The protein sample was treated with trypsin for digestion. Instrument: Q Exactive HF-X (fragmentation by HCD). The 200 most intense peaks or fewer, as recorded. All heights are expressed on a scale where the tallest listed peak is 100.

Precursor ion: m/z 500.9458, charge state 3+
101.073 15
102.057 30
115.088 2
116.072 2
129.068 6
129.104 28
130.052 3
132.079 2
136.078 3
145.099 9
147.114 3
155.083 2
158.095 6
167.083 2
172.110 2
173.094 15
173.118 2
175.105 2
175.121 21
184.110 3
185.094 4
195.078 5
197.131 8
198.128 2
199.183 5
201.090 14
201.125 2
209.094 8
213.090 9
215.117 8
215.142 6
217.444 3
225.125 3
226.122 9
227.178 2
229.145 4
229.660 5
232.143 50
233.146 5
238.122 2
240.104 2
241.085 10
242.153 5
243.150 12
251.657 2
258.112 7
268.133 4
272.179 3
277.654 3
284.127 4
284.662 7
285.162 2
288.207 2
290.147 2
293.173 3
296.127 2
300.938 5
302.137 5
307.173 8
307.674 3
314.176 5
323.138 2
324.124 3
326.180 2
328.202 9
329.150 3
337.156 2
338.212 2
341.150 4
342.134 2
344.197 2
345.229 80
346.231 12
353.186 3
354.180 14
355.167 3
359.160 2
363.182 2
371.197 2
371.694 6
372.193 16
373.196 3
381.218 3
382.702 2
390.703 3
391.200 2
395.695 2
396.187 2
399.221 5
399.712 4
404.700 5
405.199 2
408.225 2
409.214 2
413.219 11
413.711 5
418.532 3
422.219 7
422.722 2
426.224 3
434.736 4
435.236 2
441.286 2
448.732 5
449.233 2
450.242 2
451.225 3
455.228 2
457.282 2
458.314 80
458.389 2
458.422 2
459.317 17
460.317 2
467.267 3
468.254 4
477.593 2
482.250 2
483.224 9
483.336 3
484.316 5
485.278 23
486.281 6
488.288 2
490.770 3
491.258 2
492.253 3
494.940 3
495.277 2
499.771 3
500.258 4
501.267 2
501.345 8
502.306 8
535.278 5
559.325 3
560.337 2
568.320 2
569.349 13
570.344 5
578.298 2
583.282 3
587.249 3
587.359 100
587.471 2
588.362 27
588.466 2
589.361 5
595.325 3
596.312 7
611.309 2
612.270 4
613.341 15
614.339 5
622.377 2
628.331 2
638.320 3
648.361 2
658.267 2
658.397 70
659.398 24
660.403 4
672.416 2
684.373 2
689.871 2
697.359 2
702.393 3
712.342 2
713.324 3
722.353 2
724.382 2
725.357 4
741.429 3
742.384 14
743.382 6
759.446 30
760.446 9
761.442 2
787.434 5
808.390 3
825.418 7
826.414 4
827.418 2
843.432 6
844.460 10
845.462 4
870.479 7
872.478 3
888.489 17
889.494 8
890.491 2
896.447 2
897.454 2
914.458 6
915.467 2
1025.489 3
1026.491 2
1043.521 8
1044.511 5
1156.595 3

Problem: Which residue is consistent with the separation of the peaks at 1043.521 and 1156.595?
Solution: The step is 113.074; leucine or isoleucine (L/I) has residue mass 113.084 and matches it.

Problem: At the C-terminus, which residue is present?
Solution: Arginine (R)

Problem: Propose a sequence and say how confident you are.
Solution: {"NKEIQETAEILGR": "98%"}

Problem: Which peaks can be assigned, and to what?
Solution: 175.121 = y1, 232.143 = y2, 345.229 = y3, 173.118 = y3²⁺, 458.314 = y4, 229.660 = y4²⁺, 587.359 = y5, 658.397 = y6, 759.446 = y7, 888.489 = y8, 243.150 = b2, 372.193 = b3, 485.278 = b4, 613.341 = b5, 307.173 = b5²⁺, 742.384 = b6, 371.694 = b6²⁺, 843.432 = b7, 422.219 = b7²⁺, 1043.521 = b9, 1156.595 = b10, 158.095 = y1-NH3, 215.117 = y2-NH3, 328.202 = y3-NH3, 441.286 = y4-NH3, 569.349 = y5-H2O, 741.429 = y7-H2O, 870.479 = y8-H2O, 226.122 = b2-NH3, 354.180 = b3-H2O, 355.167 = b3-NH3, 467.267 = b4-H2O, 468.254 = b4-NH3, 595.325 = b5-H2O, 596.312 = b5-NH3, 725.357 = b6-NH3, 363.182 = b6-NH3²⁺, 825.418 = b7-H2O, 413.219 = b7-H2O²⁺, 448.732 = b8-H2O²⁺, 344.197 = a3, 457.282 = a4, 494.940 = p-H2O³⁺, 145.099 = internal TA-CO, 155.083 = internal TA-H2O, 173.094 = internal TA, 199.183 = internal IL-CO, 201.090 = internal AE, 227.178 = internal IL, 242.153 = internal IQ, 258.112 = internal QE, 284.127 = internal ETA-H2O, 302.137 = internal ETA, 314.176 = internal AEI, 341.150 = internal QET-H2O, 353.186 = internal EIQ-H2O, 359.160 = internal QET, 371.197 = internal EIQ, 101.073 = imm Q, 102.057 = imm E, 233.146 = y2 isotope, 307.674 = b5²⁺ isotope, 346.231 = y3 isotope, 373.196 = b3 isotope, 422.722 = b7²⁺ isotope, 449.233 = b8-H2O²⁺ isotope, 459.317 = y4 isotope, 460.317 = y4 2nd isotope, 486.281 = b4 isotope, 495.277 = p-H2O³⁺ isotope, 588.362 = y5 isotope, 589.361 = y5 2nd isotope, 614.339 = b5 isotope, 659.398 = y6 isotope, 660.403 = y6 2nd isotope, 743.382 = b6 isotope, 760.446 = y7 isotope, 761.442 = y7 2nd isotope, 826.414 = b7-H2O isotope, 827.418 = b7-H2O 2nd isotope, 889.494 = y8 isotope, 890.491 = y8 2nd isotope

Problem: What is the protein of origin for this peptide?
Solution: ATP-dependent Clp protease ATP-binding subunit (KII88_08540, A0AB35G192, Leuconostoc gelidum), residues 110 to 122; it is shared, with other genes numbering 2.

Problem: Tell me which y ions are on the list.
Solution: y1, y2, y3, y4, y5, y6, y7 and y8.

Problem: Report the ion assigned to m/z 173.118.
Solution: Assignment for m/z 173.118: y3²⁺, i.e. the last 3 residues (LGR), charge 2+.